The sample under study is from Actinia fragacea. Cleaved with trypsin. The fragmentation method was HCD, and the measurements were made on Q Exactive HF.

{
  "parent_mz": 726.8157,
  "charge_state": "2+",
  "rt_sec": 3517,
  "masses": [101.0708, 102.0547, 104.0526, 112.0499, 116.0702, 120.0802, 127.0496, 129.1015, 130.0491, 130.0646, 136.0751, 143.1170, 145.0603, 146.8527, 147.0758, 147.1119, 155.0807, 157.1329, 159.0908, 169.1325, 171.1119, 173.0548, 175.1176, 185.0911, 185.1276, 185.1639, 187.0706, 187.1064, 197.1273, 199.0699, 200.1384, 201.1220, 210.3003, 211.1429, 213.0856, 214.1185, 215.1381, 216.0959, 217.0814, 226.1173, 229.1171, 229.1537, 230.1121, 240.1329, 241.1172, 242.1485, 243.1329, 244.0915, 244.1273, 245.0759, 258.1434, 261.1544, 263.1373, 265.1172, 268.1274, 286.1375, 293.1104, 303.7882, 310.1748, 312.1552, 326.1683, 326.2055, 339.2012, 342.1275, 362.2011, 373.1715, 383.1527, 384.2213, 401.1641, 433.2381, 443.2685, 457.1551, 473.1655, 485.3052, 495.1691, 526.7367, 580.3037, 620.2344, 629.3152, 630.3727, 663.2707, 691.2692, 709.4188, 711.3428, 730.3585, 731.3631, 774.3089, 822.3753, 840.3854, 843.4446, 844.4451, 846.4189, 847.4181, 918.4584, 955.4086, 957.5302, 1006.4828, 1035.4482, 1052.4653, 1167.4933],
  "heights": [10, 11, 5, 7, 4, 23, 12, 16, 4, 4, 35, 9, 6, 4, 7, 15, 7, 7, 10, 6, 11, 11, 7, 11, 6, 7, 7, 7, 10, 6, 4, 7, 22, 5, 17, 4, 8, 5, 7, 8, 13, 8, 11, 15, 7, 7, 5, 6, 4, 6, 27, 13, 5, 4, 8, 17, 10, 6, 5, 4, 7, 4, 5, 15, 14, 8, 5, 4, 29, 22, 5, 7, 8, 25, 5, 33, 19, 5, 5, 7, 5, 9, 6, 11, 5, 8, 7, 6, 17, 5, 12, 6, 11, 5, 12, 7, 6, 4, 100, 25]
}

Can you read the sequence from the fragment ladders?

Given a precursor m/z of 726.8157 and a charge of 2+, the neutral mass equals 1451.617 Da.

y ions in order from the C-terminus, measured from water plus a proton (19.018):
y1 147.1119: +128.0941 = K
y2 261.1544: +114.0425 = N
y3 362.2011: +101.0467 = T
y4 433.2381: +71.0370 = A
y5 580.3037: +147.0656 = F
y6 711.3428: +131.0391 = M
y7 840.3854: +129.0426 = E
y8 955.4086: +115.0232 = D
y9 1052.4653: +97.0567 = P
y10 1167.4933: +115.0280 = D
MH+ - last y ion: 285.13 = a gap consistent with E + R, or V + W

b series from the N-terminal end, starting value H+ (1.007):
b2 173.0548: +172.0475 = a gap consistent with D + G
b3 286.1375: +113.0827 = L/I
b4 401.1641: +115.0266 = D

So far the sequence reads (172.0475 Da)LDPDEMFATNK, with masses in place of the unread parts. Leu and Ile weigh the same, so both are written L.

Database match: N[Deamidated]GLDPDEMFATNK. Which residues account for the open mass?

172.0475 = N[Deamidated]G (calculated 172.048)
Calculated mass 1451.624 Da; observed 1451.617 Da.

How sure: near certain, 98%
Explained peaks:
  1052.4653 y9
  526.7367 y9++
  401.1641 b4
  258.1434 a3
  1167.4933 y10
  120.0802 imm. F
  433.2381 y4
  580.3037 y5
  840.3854 y7
  286.1375 b3
  213.0856 internal DP
  129.1015 y1-H2O
  342.1275 internal PDE
  147.1119 y1
  362.2011 y3
  229.1171 internal LD
  261.1544 y2
  955.4086 y8
  711.3428 y6
  185.0911 internal DP-CO
  102.0547 imm. E
  173.0548 b2
  171.1119 internal GL
  143.1170 internal GL-CO
  691.2692 internal PDEMFA
  268.1274 b3-H2O
  373.1715 a4
  473.1655 internal PDEM
  217.0814 internal DE-CO
  326.1683 internal LDP
  201.1220 internal LD-CO
  457.1551 internal DPDE
  245.0759 internal DE
  822.3753 y7-H2O
  145.0603 a2
  620.2344 internal PDEMF
  383.1527 b4-H2O
  104.0526 imm. M
  216.0959 internal TN
  1035.4482 y9-NH3
  244.1273 y2-NH3